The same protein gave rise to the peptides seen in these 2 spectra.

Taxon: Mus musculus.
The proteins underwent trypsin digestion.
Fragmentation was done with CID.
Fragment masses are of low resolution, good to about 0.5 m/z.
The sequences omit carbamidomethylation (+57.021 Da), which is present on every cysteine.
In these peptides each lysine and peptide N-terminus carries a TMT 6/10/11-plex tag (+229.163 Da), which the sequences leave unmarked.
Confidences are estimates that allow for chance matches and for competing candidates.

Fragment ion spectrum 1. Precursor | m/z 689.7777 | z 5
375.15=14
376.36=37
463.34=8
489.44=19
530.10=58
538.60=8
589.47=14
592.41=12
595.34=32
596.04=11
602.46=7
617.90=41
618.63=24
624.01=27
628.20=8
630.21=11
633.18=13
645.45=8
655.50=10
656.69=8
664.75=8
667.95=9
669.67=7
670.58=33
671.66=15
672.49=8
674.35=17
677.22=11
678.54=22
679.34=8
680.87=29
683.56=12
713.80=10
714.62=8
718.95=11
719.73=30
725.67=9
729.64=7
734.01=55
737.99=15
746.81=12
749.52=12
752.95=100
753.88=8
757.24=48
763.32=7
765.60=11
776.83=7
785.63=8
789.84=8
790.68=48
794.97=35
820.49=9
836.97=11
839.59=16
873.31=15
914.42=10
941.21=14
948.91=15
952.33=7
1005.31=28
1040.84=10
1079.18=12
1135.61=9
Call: LAAEDVTFIGPDTHAIQAMGDKIESK (0.99)
Peaks accounted for:
- y1+, 376.36
- y2+, 463.34
- y6++, 589.47
- y3+, 592.41
- y7++, 617.90
- y8++, 683.56
- y9++, 718.95
- b5+, 729.64
- y16+++, 734.01
- y17+++, 752.95
- y18+++, 790.68
- y11++ or y19+++, 839.59
- y20+++, 873.31
- b22+++, 914.42
- b16++, 941.21
- b17++, 1005.31
- b18++, 1040.84

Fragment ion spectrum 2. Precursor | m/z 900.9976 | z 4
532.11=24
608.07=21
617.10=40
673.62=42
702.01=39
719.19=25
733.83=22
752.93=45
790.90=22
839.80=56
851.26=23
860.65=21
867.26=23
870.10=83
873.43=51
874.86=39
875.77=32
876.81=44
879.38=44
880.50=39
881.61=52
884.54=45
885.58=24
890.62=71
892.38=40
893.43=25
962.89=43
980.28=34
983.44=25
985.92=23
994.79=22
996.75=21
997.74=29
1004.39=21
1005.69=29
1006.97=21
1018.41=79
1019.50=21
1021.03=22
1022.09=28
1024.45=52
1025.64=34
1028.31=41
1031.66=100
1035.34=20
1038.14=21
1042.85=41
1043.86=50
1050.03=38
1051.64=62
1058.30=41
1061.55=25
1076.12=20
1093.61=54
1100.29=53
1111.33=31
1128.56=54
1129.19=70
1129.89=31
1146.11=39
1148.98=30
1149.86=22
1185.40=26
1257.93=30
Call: RLAAEDVTFIGPDTHAIQAMGDKIESK (0.98)
Peaks accounted for:
- y5++, 532.11
- b9++, 617.10
- b10++, 673.62
- y9++, 719.19
- y16+++, 733.83
- y17+++, 752.93
- y19+++ or y11++, 839.80
- y20+++, 873.43
- b16++, 962.89
- y15++, 1051.64
- b26+++, 1076.12
- y16++, 1100.29
- y17++, 1128.56
- y18++, 1185.40

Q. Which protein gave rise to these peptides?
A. Propionyl-CoA carboxylase alpha chain, mitochondrial (Pcca, Q91ZA3).

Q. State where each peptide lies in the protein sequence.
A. RLAAEDVTFIGPDTHAIQAMGDKIESK (151-177), LAAEDVTFIGPDTHAIQAMGDKIESK (152-177).

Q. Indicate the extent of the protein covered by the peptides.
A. Of the 724 residues in the protein, the peptides cover 27, or 4%.